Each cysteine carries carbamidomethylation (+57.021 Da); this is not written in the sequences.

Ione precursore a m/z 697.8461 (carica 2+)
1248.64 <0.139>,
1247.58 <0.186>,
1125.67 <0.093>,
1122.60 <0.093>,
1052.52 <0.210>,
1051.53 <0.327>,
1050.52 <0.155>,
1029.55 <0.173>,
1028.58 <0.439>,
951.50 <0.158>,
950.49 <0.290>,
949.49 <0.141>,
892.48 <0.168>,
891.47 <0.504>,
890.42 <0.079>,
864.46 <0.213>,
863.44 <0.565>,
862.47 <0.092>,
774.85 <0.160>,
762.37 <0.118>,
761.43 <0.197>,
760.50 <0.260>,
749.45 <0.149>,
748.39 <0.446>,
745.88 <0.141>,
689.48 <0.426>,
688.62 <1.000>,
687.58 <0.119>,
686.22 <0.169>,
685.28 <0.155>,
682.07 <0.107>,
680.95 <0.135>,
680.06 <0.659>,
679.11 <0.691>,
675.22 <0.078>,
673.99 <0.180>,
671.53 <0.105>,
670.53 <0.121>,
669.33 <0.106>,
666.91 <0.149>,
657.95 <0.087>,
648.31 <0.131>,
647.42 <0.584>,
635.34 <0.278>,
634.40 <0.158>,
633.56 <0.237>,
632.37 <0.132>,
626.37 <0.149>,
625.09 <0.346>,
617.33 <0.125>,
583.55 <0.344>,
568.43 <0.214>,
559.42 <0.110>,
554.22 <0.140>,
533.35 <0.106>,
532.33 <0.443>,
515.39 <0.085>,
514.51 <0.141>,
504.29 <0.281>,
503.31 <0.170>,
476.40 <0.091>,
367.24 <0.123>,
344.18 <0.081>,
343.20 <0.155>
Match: GATHHMIN(+0.98)GTNLK
ID confidence: high, 90%
Could also be: none close
Molecular formula: C58H95N19O19S; Calculated mass: 1393.6772 Da; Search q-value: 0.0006; Protein match: Phosphoglycerate dehydrogenase (CHLRE_07g344400v5, A0A2K3DKV5); Species: Chlamydomonas reinhardtii; Measured neutral mass: 1393.678 Da; Residues whose order the peaks leave open: G1-T3, G9-K13
Assigned peaks:
1248.64 <0.139> none,
1247.58 <0.186> none,
1125.67 <0.093> none,
1122.60 <0.093> none,
1052.52 <0.210> none,
1051.53 <0.327> none,
1050.52 <0.155> none,
1029.55 <0.173> y9 isotope,
1028.58 <0.439> y9,
951.50 <0.158> none,
950.49 <0.290> none,
949.49 <0.141> none,
892.48 <0.168> y8 isotope,
891.47 <0.504> y8,
890.42 <0.079> none,
864.46 <0.213> b8 isotope,
863.44 <0.565> b8,
862.47 <0.092> none,
774.85 <0.160> none,
762.37 <0.118> none,
761.43 <0.197> none,
760.50 <0.260> y7,
749.45 <0.149> b7 isotope,
748.39 <0.446> b7,
745.88 <0.141> none,
689.48 <0.426> none,
688.62 <1.000> precursor-H2O^2+,
687.58 <0.119> none,
686.22 <0.169> none,
685.28 <0.155> none,
682.07 <0.107> none,
680.95 <0.135> none,
680.06 <0.659> none,
679.11 <0.691> none,
675.22 <0.078> none,
673.99 <0.180> none,
671.53 <0.105> none,
670.53 <0.121> none,
669.33 <0.106> none,
666.91 <0.149> none,
657.95 <0.087> none,
648.31 <0.131> y6 isotope,
647.42 <0.584> y6,
635.34 <0.278> b6,
634.40 <0.158> none,
633.56 <0.237> none,
632.37 <0.132> none,
626.37 <0.149> none,
625.09 <0.346> b12^2+ or y11-H2O^2+,
617.33 <0.125> b6-H2O,
583.55 <0.344> y10^2+,
568.43 <0.214> none,
559.42 <0.110> none,
554.22 <0.140> none,
533.35 <0.106> y5 isotope,
532.33 <0.443> y5,
515.39 <0.085> none,
514.51 <0.141> none,
504.29 <0.281> b5,
503.31 <0.170> none,
476.40 <0.091> none,
367.24 <0.123> b4,
344.18 <0.081> none,
343.20 <0.155> none

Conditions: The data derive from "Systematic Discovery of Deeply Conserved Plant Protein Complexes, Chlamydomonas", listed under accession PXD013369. The sample originates from Chlamydomonas reinhardtii. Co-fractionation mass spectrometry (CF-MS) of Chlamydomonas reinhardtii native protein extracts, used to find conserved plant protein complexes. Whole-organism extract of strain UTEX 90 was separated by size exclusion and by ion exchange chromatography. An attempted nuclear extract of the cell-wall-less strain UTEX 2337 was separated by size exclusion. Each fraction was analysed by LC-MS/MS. Native lysis (liquid N2 grinding, freeze-thaw, NP40 buffer, sonication) or CelLytic PN nuclear extraction; SEC (BioSep-SEC-s4000) or mixed-bed ion exchange (PolyWAX-PolyWAX-PolyCAT); trypsin digestion (SP3 or in solution); C18 desalting; 75 min topspeed CID LC-MS/MS on Orbitrap Fusion or Fusion Lumos. Conditions of this sample: run type: fraction series; strain: UTEX 2337 (cell wall-less); material: whole cells; extract: nuclear extract (CelLytic PN kit); method: size exclusion fractionation (BioSep-SEC-s4000), Orbitrap Fusion; fraction: 27. Enzymatic digestion was performed using trypsin. Fragment masses are of low resolution, good to about 0.5 m/z.